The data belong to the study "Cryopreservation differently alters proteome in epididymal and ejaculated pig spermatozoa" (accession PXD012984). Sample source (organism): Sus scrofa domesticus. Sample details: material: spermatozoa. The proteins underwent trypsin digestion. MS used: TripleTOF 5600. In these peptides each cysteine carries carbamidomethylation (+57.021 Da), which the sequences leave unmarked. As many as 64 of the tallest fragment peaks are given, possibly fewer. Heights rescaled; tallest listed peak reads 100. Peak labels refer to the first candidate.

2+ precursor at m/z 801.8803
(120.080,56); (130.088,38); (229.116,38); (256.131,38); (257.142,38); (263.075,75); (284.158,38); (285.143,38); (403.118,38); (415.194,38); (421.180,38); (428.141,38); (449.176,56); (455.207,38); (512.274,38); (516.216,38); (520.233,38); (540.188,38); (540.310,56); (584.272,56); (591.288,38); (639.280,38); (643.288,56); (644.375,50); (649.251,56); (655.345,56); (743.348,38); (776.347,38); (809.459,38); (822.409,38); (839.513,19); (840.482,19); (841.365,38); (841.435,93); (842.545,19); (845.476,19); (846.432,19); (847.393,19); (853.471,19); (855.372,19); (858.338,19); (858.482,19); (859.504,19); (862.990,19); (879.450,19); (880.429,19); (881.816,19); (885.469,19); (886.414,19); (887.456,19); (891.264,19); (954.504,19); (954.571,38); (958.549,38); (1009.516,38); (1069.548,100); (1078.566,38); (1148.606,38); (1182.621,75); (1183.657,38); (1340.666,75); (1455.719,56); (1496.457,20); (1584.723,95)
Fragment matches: 120.08 = imm F, 130.09 = y1-NH3, 516.22 = b5-H2O, 540.31 = y4, 649.25 = b6, 655.35 = y5, 841.44 = y6, 954.50 = y7, 1069.55 = y8, 1182.62 = y9, 1340.67 = y11, 1455.72 = y12
Candidates, best first:
1. M(ox)DGTLDIWDFVFK	high
Modifications: oxidation on M1 | Calculated mass: 1601.7436 Da | Cleavages seen: 8 of 12 | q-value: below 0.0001